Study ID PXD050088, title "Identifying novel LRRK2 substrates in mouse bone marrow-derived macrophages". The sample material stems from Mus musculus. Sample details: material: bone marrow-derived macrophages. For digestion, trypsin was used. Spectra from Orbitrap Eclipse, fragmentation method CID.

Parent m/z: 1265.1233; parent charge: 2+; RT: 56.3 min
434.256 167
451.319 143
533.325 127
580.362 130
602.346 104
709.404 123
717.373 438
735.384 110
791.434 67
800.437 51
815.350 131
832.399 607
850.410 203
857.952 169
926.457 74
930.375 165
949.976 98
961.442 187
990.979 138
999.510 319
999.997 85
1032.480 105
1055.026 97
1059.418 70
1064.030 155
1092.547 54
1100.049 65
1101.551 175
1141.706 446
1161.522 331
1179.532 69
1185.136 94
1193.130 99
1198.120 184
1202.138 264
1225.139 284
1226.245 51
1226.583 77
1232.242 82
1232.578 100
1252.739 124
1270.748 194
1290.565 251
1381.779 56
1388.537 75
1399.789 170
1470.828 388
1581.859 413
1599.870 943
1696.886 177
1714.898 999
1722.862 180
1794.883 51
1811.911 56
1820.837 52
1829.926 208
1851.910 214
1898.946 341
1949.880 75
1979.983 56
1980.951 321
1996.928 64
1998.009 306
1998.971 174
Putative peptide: [+304.2071]-EVS[+79.9663]DDEAEEK[+304.2071]EEK[+304.2071]
Match probability: 0.99
Not ruled out: -
Calculated monoisotopic mass: 2528.2353 Da
Error: -1.3 ppm
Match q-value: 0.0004
Source protein: Heat shock protein HSP 90-alpha (Hsp90aa1, P07901)
Residues: 229-241
Protein's organism: Mus musculus
Measured neutral mass: 2528.232 Da
Fragment ions: {"1714.898": "y9", "1599.870": "y8", "832.399": "b5-H3PO4", "1141.706": "y4", "717.373": "b4-H3PO4", "1581.859": "y8-H2O", "1470.828": "y7", "1898.946": "y11-H3PO4", "1161.522": "b8-H3PO4", "1980.951": "b12-H3PO4", "999.510": "y12-H3PO4 2+", "1998.009": "y12-H3PO4", "1290.565": "b9-H3PO4", "1851.910": "b11-H3PO4", "1829.926": "y10", "1270.748": "y5", "961.442": "b6-H3PO4", "1722.862": "b10-H3PO4", "1696.886": "y9-H2O", "1399.789": "y6", "857.952": "y9 2+", "434.256": "b1", "930.375": "b5", "451.319": "y1", "990.979": "b12-H3PO4 2+", "815.350": "b4", "580.362": "y2", "533.325": "b2", "1252.739": "y5-H2O", "709.404": "y3", "1032.480": "b7-H3PO4", "602.346": "b3-H3PO4", "949.976": "y11-H3PO4 2+", "1388.537": "b9", "1949.880": "b11", "926.457": "b11-H3PO4 2+", "1059.418": "b6", "791.434": "y8-H2O 2+", "1996.928": "y11", "1811.911": "y10-H2O", "1381.779": "y6-H2O", "1820.837": "b10", "800.437": "y8 2+"}